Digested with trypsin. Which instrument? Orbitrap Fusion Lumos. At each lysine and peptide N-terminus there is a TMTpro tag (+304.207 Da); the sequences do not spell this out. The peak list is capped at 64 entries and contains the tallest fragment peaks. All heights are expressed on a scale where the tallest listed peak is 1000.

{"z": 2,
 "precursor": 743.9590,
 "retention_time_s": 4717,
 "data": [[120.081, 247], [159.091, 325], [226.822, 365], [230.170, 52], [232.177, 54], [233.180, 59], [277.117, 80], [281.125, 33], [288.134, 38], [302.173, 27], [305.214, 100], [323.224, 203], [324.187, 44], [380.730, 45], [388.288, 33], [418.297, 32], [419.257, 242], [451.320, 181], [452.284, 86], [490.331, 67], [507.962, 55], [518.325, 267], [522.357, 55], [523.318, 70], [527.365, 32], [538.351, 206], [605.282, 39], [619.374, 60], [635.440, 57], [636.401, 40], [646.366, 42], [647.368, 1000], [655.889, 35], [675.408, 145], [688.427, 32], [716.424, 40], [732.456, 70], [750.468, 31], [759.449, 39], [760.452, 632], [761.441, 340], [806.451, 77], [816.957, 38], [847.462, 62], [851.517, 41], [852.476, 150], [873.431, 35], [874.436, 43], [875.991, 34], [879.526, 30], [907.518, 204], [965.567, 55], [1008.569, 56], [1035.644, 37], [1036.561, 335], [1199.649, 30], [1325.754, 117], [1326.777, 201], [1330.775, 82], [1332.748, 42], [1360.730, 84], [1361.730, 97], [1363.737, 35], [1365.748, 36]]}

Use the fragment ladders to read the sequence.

Precursor m/z = 743.9590, charge = 2+, neutral mass = 1485.903 Da.

y series, C-terminal residue first, counted from water plus a proton (19.018):
y1 451.320: +432.302 = K(+304.21)
y2 522.357: +71.037 = A
y3 635.440: +113.083 = L/I
y4 750.468: +115.028 = D
y5 851.517: +101.049 = T
y7 1035.644: +184.127 = a gap that fits A + L/I (order open)
From the last y ion to the intact peptide (MH+): 451.27 = F with the terminal +304.21

Here is the b series, read from the N-terminus and starting from a proton (1.007):
b1 452.284: +451.277 = F with the terminal +304.21
b2 523.318: +71.034 = A
b3 636.401: +113.083 = L/I
b5 852.476: +216.075 = a gap that fits C + L/I, or D + T, or E + S (order open)
b6 965.567: +113.091 = L/I
Beyond the last b ion, up to the whole peptide (MH+, less water): 503.33 = a gap that fits A + K(+304.21) (order open)

We match the spectrum to FALTDIAK, calculated mass 1485.905 Da. The steps do not tell L from I, so the letters chosen there are not shown by the ladders.

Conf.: very strong
Annotated peaks: 518.325 [y7(2+)], 120.081 [F immonium], 451.320 [y1], 852.476 [b5], 305.214 [whole tag], 452.284 [b1], 523.318 [b2], 732.456 [y4-H2O], 635.440 [y3], 965.567 [b6], 522.357 [y2], 851.517 [y5], 636.401 [b3], 1035.644 [y7], 750.468 [y4]